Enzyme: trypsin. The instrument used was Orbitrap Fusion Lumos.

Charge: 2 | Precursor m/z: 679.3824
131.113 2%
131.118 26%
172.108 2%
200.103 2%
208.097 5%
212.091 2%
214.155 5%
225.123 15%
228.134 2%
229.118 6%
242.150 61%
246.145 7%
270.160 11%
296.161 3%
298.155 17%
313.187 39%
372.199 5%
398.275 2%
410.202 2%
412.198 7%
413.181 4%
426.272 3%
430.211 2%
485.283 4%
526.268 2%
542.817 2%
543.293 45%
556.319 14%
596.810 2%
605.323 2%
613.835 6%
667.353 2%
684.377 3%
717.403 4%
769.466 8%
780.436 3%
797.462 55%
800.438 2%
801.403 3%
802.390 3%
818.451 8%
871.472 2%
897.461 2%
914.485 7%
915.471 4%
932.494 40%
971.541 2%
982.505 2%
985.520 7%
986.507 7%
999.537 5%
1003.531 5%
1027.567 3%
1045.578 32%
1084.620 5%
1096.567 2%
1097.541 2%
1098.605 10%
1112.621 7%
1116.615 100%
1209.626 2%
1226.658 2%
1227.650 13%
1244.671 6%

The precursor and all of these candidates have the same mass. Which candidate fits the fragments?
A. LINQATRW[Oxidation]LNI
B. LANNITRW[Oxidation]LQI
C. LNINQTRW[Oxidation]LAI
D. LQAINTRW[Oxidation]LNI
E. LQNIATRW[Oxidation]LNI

Answer: D
For the b and y ions, the match counts are 9 for A, 5 for B, 5 for C, 15 for D and 11 for E.

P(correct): 0.90
Interpreted peaks: internal QA-CO 172.11, internal QA 200.10, a2 214.16, b2-NH3 225.12, y2-H2O 228.13, y2-NH3 229.12, b2 242.15, y2 246.15, b3-NH3 296.16, b3 313.19, internal NTR 372.20, a4 398.28, b4 426.27, internal W[Oxidation]LN 430.21, internal INTR 485.28, y4-H2O 543.29, b10-NH3++ 605.32, b10++ 613.84, y5 717.40, a7 769.47, b7-NH3 780.44, b7 797.46, y6-H2O 800.44, y6 818.45, y7-H2O 914.49, y7-NH3 915.47, y7 932.49, a8 971.54, b8-NH3 982.51, b8 999.54, y8-H2O 1027.57, y8 1045.58, a9 1084.62, y9-H2O 1098.61, b9 1112.62, y9 1116.62, b10-NH3 1209.63, b10 1226.66, y10-NH3 1227.65, y10 1244.67